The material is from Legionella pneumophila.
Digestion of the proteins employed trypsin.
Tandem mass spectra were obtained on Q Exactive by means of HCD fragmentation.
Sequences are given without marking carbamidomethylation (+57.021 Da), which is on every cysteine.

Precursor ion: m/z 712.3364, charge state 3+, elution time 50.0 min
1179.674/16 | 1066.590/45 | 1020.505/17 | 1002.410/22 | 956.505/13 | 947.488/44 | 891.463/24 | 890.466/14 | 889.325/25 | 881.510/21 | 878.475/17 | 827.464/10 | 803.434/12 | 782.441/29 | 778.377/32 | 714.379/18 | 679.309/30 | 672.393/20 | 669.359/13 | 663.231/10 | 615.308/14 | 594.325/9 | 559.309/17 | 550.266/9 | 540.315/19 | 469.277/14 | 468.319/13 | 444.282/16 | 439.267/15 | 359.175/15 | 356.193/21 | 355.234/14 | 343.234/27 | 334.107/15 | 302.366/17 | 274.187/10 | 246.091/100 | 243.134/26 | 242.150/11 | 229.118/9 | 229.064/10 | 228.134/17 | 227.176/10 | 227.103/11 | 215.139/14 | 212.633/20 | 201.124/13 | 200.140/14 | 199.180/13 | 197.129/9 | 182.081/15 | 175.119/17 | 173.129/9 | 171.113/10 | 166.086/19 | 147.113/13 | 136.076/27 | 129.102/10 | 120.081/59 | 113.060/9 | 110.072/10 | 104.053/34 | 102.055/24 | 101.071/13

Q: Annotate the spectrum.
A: 102.055: immonium E, 104.053: immonium M, 175.119: y1, 274.187: y2, 334.107: b3, 550.266: y4, 615.308: y5-CH4SO, 663.231: b6, 679.309: y5, 714.379: y6-CH4SO, 778.377: y6, 827.464: y7-CH4SO, 889.325: b8, 891.463: y7, 956.505: y8-CH4SO, 1002.410: b9, 1020.505: y8

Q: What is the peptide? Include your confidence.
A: ADM(+15.99)VDDPELLELVEM(+15.99)EVR
Assignment confidence: 0.99

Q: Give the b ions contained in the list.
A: b3, b6, b8 and b9.

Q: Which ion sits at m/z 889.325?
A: You are looking at b8 at m/z 889.325, which corresponds to the first 8 residues (ADMVDDPE), charge 1+.